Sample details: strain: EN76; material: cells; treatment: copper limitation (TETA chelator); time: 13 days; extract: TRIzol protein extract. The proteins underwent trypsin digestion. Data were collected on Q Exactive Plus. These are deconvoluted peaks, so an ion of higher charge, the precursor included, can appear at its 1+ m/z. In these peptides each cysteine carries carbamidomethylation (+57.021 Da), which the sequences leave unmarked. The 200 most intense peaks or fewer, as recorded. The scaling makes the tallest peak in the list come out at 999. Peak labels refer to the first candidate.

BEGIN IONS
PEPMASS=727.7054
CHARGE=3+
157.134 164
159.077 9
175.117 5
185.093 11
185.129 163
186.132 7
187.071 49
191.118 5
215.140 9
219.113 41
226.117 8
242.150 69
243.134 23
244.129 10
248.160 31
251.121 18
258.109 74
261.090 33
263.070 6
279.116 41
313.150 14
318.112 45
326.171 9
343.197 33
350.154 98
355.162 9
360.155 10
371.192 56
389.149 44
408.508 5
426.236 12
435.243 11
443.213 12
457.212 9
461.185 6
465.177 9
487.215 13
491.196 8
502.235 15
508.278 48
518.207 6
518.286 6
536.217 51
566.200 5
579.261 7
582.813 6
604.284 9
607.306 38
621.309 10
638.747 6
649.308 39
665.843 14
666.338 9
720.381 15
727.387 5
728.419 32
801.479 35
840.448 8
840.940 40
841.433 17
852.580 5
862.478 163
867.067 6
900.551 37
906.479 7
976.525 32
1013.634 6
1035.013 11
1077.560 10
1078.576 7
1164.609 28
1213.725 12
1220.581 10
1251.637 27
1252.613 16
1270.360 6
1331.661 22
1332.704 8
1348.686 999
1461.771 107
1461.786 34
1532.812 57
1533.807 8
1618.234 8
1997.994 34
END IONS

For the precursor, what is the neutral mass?
Take the m/z, subtract 1.00728, multiply what remains by 3, and you get 2180.094 Da.

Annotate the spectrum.
248.16 → y2
508.28 → y4
862.48 → y7
976.53 → y8
1077.56 → y9
1164.61 → y10
582.81 → y10++
1251.64 → y11
1348.69 → y12
1461.77 → y13
1532.81 → y14
840.45 → y15++
185.13 → b2
242.15 → b3
371.19 → b4
502.24 → b5
649.31 → b6
1331.66 → y12-NH3
665.84 → y12-H2O++
157.13 → a2
343.20 → a4
621.31 → a6
159.08 → GE-CO internal
185.09 → PS internal
187.07 → GE internal
191.12 → FA-CO internal
219.11 → FA internal
251.12 → MF-CO internal
258.11 → AGE internal
261.09 → EM internal
279.12 → MF internal
313.15 → TNP internal
318.11 → GEM internal
350.15 → MFA internal
389.15 → AGEM internal
487.22 → PSSTN internal
186.13 → b2 isotope
1533.81 → y14 isotope

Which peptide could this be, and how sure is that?
IAGEMFALPSSTNPTRPYTK [0.99]